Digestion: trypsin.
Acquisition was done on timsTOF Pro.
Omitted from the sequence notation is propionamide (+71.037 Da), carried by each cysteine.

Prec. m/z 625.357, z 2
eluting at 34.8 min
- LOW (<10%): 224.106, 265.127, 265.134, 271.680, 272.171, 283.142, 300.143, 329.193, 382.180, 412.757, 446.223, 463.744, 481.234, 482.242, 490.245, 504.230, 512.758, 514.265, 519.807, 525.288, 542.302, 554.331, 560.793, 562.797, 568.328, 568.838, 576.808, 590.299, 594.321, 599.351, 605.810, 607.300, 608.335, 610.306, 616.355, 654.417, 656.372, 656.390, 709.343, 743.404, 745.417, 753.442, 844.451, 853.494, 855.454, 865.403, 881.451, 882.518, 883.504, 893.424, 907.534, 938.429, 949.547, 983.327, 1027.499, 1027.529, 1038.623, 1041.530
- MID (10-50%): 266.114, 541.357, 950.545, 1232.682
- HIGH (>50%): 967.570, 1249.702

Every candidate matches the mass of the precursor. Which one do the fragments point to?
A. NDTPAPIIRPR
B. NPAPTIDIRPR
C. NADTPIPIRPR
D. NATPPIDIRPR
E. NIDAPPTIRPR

B, that is, NPAPTIDIRPR.

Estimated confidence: very high, 99%
Matched peaks:
b(3)-H2O: 265.127
b(3)-NH3: 266.114
y(2): 272.171
b(3): 283.142
b(5): 481.234
y(9)^2+: 519.807
y(4): 541.357
y(10)^2+: 568.328
b(6): 594.321
parent-H2O^2+: 616.355
y(5): 656.390
b(7): 709.343
y(7)-NH3: 853.494
y(8)-H2O: 949.547
y(8)-NH3: 950.545
y(8): 967.570
y(9): 1038.623
parent: 1249.702